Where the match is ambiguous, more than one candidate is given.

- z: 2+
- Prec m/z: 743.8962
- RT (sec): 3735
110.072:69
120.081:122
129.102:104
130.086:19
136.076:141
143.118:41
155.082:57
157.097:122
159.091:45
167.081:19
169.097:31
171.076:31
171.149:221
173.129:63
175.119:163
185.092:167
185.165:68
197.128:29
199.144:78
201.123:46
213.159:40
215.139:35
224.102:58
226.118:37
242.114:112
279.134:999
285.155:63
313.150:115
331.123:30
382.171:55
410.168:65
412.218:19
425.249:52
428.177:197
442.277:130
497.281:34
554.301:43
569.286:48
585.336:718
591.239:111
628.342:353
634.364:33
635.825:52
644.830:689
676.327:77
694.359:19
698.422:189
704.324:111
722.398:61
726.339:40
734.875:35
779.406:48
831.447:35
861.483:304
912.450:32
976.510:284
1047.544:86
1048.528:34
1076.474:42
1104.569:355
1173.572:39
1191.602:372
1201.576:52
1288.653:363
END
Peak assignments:
175.119: y1
585.336: y5
698.422: y6
861.483: y7
976.510: y8
1047.544: y9
1104.569: y10
1191.602: y11
1288.653: y12
644.830: y12++
694.359: y13++
199.144: b2
635.825: y12-H2O++
171.149: a2
157.097: int PS-CO
167.081: int PS-H2O
169.097: int PA
185.092: int PS
197.128: int VP
224.102: int PSG-H2O
242.114: int PSG
313.150: int PSGA
331.123: int SGAD
428.177: int PSGAD
591.239: int PSGADY
136.076: immonium Y
Putative IDs:
1. VVPSGADYIPALER (prob. 0.99)
Modifications: none | Formula: C67H107N17O21 | Cleavages seen: 10 of 13 | From protein: Collagen alpha-6(VI) chain (COL6A6, A6NMZ7) | Position in protein: 1922-1935 | Order taken from the database: P10-E13

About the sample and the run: The sample material stems from Homo sapiens. Recorded for this sample: material: lung tissue; clinical group: adjacent non-malignant lung tissue; method: nanoLC-MS/MS, Q Exactive Plus, data-dependent, label-free. Fragmentation technique: HCD.